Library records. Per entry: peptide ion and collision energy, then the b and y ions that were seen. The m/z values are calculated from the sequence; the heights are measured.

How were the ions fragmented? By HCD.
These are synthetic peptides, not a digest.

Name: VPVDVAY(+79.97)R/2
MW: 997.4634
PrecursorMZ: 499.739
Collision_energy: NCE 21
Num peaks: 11
197.128 13 b2
296.197 5 b3
401.678 3 y6++
411.224 5 b4
450.205 100 y7++
489.186 8 y3
510.292 3 b5
588.254 6 y4
703.281 17 y5
802.349 18 y6
899.402 8 y7

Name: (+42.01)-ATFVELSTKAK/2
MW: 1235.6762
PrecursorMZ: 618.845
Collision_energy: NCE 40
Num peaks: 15
147.113 15 y1
215.103 90 b2
218.150 33 y2
346.245 36 y3
362.171 67 b3
438.263 5 y8++
447.293 35 y4
461.239 24 b4
511.798 3 y9++
534.325 64 y5
590.282 5 b5
647.409 58 y6
776.451 100 y7
875.520 71 y8
1022.588 18 y9

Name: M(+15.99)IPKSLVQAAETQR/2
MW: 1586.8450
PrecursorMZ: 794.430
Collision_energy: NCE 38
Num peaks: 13
175.119 44 y1
261.127 26 b2
404.225 9 y3
604.305 12 y5
615.844 10 y11++
664.370 22 y12++
675.342 19 y6
803.401 46 y7
902.469 45 y8
1015.553 25 y9
1102.585 100 y10
1230.680 19 y11
1327.733 65 y12

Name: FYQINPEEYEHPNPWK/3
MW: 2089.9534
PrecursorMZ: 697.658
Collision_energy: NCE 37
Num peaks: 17
147.113 30 y1
311.139 38 b2
333.192 21 y2
430.245 89 y3
439.198 34 b3
544.288 21 y4
600.278 5 y9++
641.341 100 y5
664.799 3 y10++
713.325 34 y11++
778.399 18 y6
907.442 13 y7
1070.505 26 y8
1199.548 26 y9
1328.591 13 y10
1425.643 26 y11
1539.686 5 y12

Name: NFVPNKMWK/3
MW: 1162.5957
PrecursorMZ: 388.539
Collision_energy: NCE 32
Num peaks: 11
147.113 26 y1
262.119 4 b2
333.192 21 y2
353.689 5 y5++
361.187 2 b3
402.215 100 y6++
451.749 5 y7++
464.233 16 y3
592.328 9 y4
706.370 28 y5
803.423 18 y6

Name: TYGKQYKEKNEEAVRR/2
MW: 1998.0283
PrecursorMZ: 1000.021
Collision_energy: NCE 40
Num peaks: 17
175.119 100 y1
265.118 19 b2
322.140 9 b3
450.235 9 b4
501.326 12 y4
578.293 35 b5
630.368 10 y5
711.378 13 y11++
741.357 10 b6
775.408 8 y12++
867.966 16 y14++
873.454 7 y7
949.498 8 y15++
1001.549 17 y8
1130.591 9 y9
1258.686 11 y10
1421.750 11 y11

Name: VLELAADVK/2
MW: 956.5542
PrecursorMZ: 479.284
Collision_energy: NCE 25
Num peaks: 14
147.113 2 y1
213.160 49 b2
246.181 13 y2
342.202 14 b3
361.208 4 y3
429.750 6 y8++
432.245 7 y4
455.286 2 b4
503.282 20 y5
526.324 1 b5
616.366 30 y6
712.388 1 b7
745.409 100 y7
858.493 17 y8

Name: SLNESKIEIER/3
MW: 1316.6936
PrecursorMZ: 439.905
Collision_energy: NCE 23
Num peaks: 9
201.123 13 b2
417.246 3 y3
437.753 7 y7++
502.275 6 y8++
546.288 4 y4
559.296 100 y9++
615.838 3 y10++
659.372 4 y5
874.499 2 y7

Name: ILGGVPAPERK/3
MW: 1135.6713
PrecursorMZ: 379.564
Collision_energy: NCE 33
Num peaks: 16
147.113 2 y1
227.175 7 b2
265.158 16 y4++
300.677 2 y5++
303.214 7 y2
341.218 3 b4
349.203 36 y6++
398.737 1 y7++
432.257 5 y3
440.287 7 b5
455.759 1 y9++
529.309 85 y4
600.346 22 y5
697.399 100 y6
853.489 1 y8
910.510 3 y9

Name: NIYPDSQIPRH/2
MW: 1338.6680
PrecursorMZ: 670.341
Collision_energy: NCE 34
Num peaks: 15
156.077 7 y1
228.134 60 b2
312.178 1 y2
391.198 16 b3
409.231 28 y3
426.720 1 y7++
475.246 29 y8++
488.250 2 b4
522.315 6 y4
556.778 20 y9++
650.373 3 y5
737.405 28 y6
852.432 12 y7
949.485 100 y8
1112.548 29 y9